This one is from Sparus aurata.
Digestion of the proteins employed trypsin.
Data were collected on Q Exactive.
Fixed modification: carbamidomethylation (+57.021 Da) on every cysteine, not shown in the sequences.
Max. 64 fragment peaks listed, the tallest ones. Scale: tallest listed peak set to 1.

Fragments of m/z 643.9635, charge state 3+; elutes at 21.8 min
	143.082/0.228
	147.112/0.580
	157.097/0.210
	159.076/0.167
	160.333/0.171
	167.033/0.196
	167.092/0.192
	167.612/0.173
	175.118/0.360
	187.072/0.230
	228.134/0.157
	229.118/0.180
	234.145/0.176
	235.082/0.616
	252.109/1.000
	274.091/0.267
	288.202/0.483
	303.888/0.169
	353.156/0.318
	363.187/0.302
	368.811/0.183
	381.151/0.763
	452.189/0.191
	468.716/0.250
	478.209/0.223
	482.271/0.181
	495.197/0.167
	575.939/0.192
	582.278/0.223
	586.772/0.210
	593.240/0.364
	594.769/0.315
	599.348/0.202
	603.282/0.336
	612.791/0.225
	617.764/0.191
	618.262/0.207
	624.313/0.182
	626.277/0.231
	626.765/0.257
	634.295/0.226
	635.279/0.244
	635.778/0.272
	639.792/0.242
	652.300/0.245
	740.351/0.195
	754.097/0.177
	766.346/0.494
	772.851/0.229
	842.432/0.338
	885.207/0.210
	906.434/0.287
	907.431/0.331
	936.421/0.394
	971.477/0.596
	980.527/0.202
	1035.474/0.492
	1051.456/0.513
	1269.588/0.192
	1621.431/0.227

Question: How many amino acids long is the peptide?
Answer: Residues: 18.

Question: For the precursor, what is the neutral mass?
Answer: First m/z − 1.00728, then × 3: 1928.869 Da.

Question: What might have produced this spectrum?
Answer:
- AN[Deamidated]GHASINIDTNKDDTDK (prob. 95%)

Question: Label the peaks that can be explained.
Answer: 147.112 [y1], 159.076 [a2], 187.072 [b2], 353.156 [a4], 363.187 [y3], 381.151 [b4], 452.189 [b5], 468.716 [y8^2], 478.209 [y4], 593.240 [y5], 634.295 [b7-H2O], 635.279 [b7-NH3], 639.792 [y11^2], 652.300 [b7], 766.346 [b8], 936.421 [y8], 1051.456 [y9]

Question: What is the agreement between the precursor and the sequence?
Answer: Theoretical m/z = 643.9643, thus error = -1.3 ppm.

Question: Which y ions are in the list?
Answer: y1, y3, y4, y5, y8, y9 and y11.

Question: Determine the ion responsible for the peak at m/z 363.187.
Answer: Ion y3 is the peak at m/z 363.187: the last 3 residues (TDK), charge 1+.

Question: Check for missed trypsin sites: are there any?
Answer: The sequence shows 1: after K13.